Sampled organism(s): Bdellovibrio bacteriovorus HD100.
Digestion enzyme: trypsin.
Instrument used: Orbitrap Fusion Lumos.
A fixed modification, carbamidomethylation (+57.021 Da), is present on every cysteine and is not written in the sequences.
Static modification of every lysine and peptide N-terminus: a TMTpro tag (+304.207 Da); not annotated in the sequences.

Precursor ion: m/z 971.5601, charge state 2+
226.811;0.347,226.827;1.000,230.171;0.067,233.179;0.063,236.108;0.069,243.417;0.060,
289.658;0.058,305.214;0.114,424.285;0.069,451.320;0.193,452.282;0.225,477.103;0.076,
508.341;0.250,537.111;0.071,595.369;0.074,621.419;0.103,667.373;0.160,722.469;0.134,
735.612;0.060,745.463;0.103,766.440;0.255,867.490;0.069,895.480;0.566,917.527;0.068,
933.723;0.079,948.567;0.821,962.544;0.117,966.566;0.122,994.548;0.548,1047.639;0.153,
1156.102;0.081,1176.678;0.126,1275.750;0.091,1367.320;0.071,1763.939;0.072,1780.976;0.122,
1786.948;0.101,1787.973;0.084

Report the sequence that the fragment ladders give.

For precursor m/z 971.5601 and charge 2+: neutral mass 1941.106 Da.

Series: y; read from: C-terminus; start: water plus a proton (19.018):
y1 451.320: +432.302 = K(+304.21)
y2 508.341: +57.021 = G
y3 621.419: +113.078 = L/I
y4 722.469: +101.050 = T
y6 948.567: +226.098 = a gap that may be E + P (this step gives no order)
y7 1047.639: +99.072 = V
y8 1176.678: +129.039 = E
y9 1275.750: +99.072 = V
The last y ion falls 666.36 short of MH+, which corresponds to residues not identified by this step

From a start of one proton (1.007), the b ions read from the N-terminal end:
b1 452.282: +451.275 = F with the terminal +304.21
b3 667.373: +215.091 = a gap that may be N + T, or Q + S (this step gives no order)
b4 766.440: +99.067 = V
b5 895.480: +129.040 = E
b6 994.548: +99.068 = V

These singly charged ions give only part of the sequence: F<215.091>VEV<226.098>TLGK. L is written for L/I.

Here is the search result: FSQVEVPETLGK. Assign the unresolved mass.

- SQ: calculated 215.091, observed 215.091
- PE: calculated 226.095, observed 226.098
Its calculated mass is 1941.107 Da, and the precursor gives 1941.106.

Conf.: secure
Fragment ions: cleaved tag at 305.214, a1 at 424.285, y1 at 451.320, b1 at 452.282, y2 at 508.341, y3 at 621.419, b3 at 667.373, y4 at 722.469, b4 at 766.440, a5 at 867.490, b5 at 895.480, y6 at 948.567, prec-H2O++ at 962.544, b6 at 994.548, y7 at 1047.639, y8 at 1176.678, y9 at 1275.750